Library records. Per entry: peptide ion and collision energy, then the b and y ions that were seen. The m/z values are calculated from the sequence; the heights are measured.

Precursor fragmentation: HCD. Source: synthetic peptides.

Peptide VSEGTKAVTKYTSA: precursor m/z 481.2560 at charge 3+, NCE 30
177.09 | 8 (y2)
187.11 | 18 (b2)
278.13 | 6 (y3)
441.20 | 2 (y4)
484.77 | 5 (y9^2)
535.30 | 3 (y10^2)
563.81 | 18 (y11^2)
569.29 | 5 (y5)
628.33 | 34 (y12^2)
633.34 | 1 (b12^2)
670.34 | 13 (y6)
671.85 | 100 (y13^2)
673.35 | 8 (b7)
769.41 | 6 (y7)
840.45 | 8 (y8)
968.54 | 2 (y9)

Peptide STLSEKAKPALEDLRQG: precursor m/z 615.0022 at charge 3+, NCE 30
189.09 | 58 (b2)
204.10 | 5 (y2)
302.17 | 9 (b3)
360.20 | 6 (y3)
389.20 | 11 (b4)
473.28 | 62 (y4)
499.77 | 61 (y9^2)
563.83 | 15 (b11^2)
588.31 | 43 (y5)
599.33 | 21 (y11^2)
628.35 | 8 (b12^2)
663.38 | 35 (y12^2)
685.86 | 13 (b13^2)
717.35 | 82 (y6)
727.90 | 29 (y13^2)
771.42 | 100 (y14^2)
827.96 | 65 (y15^2)
830.44 | 42 (y7)
845.47 | 16 (b8)
878.48 | 9 (y16^2)
901.47 | 16 (y8)
998.53 | 79 (y9)

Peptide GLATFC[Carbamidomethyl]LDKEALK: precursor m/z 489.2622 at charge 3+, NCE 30
147.11 | 21 (y1)
171.11 | 40 (b2)
242.15 | 5 (b3)
260.20 | 7 (y2)
331.23 | 8 (y3)
460.28 | 5 (y4)
488.76 | 23 (y8^2)
562.29 | 48 (y9^2)
588.37 | 11 (y5)
612.82 | 42 (y10^2)
648.34 | 100 (y11^2)
703.40 | 17 (y6)
816.48 | 20 (y7)
976.51 | 24 (y8)
1123.58 | 9 (y9)

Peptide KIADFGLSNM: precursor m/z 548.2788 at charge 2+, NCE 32
150.06 | 68 (y1)
242.19 | 6 (b2)
264.10 | 42 (y2)
313.22 | 19 (b3)
316.67 | 6 (b6^2)
351.13 | 19 (y3)
373.22 | 3 (b7^2)
416.73 | 7 (b8^2)
428.25 | 32 (b4)
521.24 | 3 (y5)
575.32 | 22 (b5)
632.34 | 100 (b6)
668.31 | 4 (y6)
745.42 | 89 (b7)
832.46 | 36 (b8)
946.50 | 37 (b9)

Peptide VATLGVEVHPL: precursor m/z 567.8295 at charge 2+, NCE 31
132.10 | 2 (y1)
171.11 | 41 (b2)
229.15 | 27 (y2)
272.16 | 47 (b3)
366.21 | 21 (y3)
385.24 | 2 (b4)
432.25 | 7 (y8^2)
442.27 | 3 (b5)
465.28 | 6 (y4)
482.78 | 5 (y9^2)
594.32 | 20 (y5)
670.38 | 1 (b7)
693.39 | 16 (y6)
750.41 | 100 (y7)
863.50 | 25 (y8)
964.55 | 25 (y9)
1035.58 | 9 (y10)

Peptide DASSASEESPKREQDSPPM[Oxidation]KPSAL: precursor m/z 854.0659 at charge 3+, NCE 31
132.10 | 12 (y1)
187.07 | 84 (b2)
203.14 | 6 (y2)
274.10 | 34 (b3)
290.17 | 6 (y3)
361.14 | 9 (b4)
387.22 | 100 (y4)
428.73 | 19 (y8^2)
432.17 | 16 (b5)
515.32 | 16 (y5)
519.20 | 6 (b6)
623.29 | 3 (b12^2)
648.25 | 6 (b7)
658.31 | 12 (y12^2)
687.81 | 3 (b13^2)
736.36 | 9 (y13^2)
751.84 | 6 (b14^2)
759.41 | 16 (y7)
809.35 | 44 (b15^2)
848.94 | 28 (y15^2)
852.87 | 12 (b16^2)
856.46 | 34 (y8)
864.32 | 3 (b9)
892.45 | 38 (y16^2)
943.49 | 41 (y9)
949.92 | 3 (b18^2)
956.98 | 28 (y17^2)
1021.50 | 22 (y18^2)
1023.44 | 12 (b19^2)
1058.52 | 6 (y10)
1065.01 | 56 (y19^2)
1087.49 | 53 (b20^2)
1100.53 | 31 (y20^2)
1144.05 | 22 (y21^2)
1187.56 | 22 (y22^2)

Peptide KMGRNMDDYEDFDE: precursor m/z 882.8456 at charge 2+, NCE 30
148.06 | 7 (y1)
260.14 | 3 (b2)
263.09 | 26 (y2)
410.16 | 9 (y3)
417.19 | 2 (b7^2)
473.27 | 4 (b4)
474.70 | 14 (b8^2)
525.18 | 4 (y4)
556.24 | 13 (b9^2)
587.31 | 3 (b5)
620.76 | 26 (b10^2)
654.23 | 2 (y5)
678.27 | 100 (b11^2)
718.35 | 7 (b6)
751.81 | 27 (b12^2)
809.32 | 60 (b13^2)
817.29 | 3 (y6)
833.38 | 20 (b7)
948.40 | 37 (b8)
1111.47 | 11 (b9)
1240.51 | 14 (b10)
1355.54 | 17 (b11)
1505.55 | 2 (y12)

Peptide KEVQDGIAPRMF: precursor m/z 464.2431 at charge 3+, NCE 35
166.09 | 11 (y1)
243.14 | 4 (b4^2)
258.14 | 4 (b2)
275.64 | 19 (y4^2)
297.13 | 1 (y2)
300.65 | 6 (b5^2)
311.16 | 5 (y5^2)
329.16 | 2 (b6^2)
357.21 | 12 (b3)
453.23 | 7 (y3)
485.27 | 8 (b4)
550.28 | 100 (y4)
600.30 | 7 (b5)
621.32 | 74 (y5)
657.32 | 30 (b6)
734.40 | 6 (y6)
770.40 | 11 (b7)
791.42 | 2 (y7)

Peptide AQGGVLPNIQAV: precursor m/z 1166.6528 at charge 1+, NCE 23
526.30 | 7 (b6)
623.35 | 3 (b7)
641.36 | 100 (y6)
737.39 | 6 (b8)
754.45 | 18 (y7)
850.48 | 31 (b9)
910.54 | 2 (y9)
967.56 | 11 (y10)
978.54 | 18 (b10)
1049.57 | 21 (b11)

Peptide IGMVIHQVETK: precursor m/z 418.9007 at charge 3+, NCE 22
147.11 | 1 (y1)
171.11 | 5 (b2)
248.16 | 6 (y2)
371.20 | 3 (y6^2)
401.22 | 1 (b4)
427.74 | 6 (y7^2)
476.27 | 1 (y4)
477.27 | 8 (y8^2)
542.79 | 18 (y9^2)
571.31 | 100 (y10^2)
604.33 | 3 (y5)
741.39 | 6 (y6)
854.47 | 4 (y7)

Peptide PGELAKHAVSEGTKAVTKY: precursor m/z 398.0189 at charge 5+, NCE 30
155.08 | 28 (b2)
182.08 | 44 (y1)
245.14 | 12 (b7^3)
255.65 | 2 (y4^2)
268.82 | 3 (b8^3)
284.12 | 48 (b3)
310.18 | 35 (y2)
330.85 | 3 (b10^3)
355.22 | 9 (y6^2)
367.20 | 36 (b7^2)
373.86 | 3 (b11^3)
397.21 | 24 (b4)
402.72 | 100 (b8^2)
405.74 | 4 (y7^2)
411.22 | 42 (y3)
434.25 | 30 (y8^2)
452.26 | 22 (b9^2)
464.25 | 4 (y13^3)
468.25 | 12 (b5)
469.25 | 10 (b14^3)
492.93 | 4 (b15^3)
495.77 | 10 (b10^2)
498.77 | 6 (y9^2)
510.29 | 21 (y4)
525.95 | 3 (b16^3)
542.29 | 34 (y10^2)
560.29 | 3 (b11^2)
568.32 | 6 (y16^3)
581.33 | 39 (y5)
588.80 | 8 (b12^2)
596.34 | 12 (b6)
639.33 | 5 (b13^2)
695.87 | 3 (y13^2)
709.42 | 7 (y6)
804.44 | 4 (b8)
867.49 | 9 (y8)
903.50 | 4 (b9)

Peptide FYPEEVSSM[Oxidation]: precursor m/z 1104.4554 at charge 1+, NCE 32
166.05 | 68 (y1)
253.09 | 86 (y2)
311.14 | 42 (b2)
340.12 | 66 (y3)
408.19 | 5 (b3)
439.19 | 35 (y4)
537.23 | 12 (b4)
568.23 | 13 (y5)
666.28 | 28 (b5)
697.27 | 2 (y6)
765.35 | 17 (b6)
794.32 | 100 (y7)
852.38 | 2 (b7)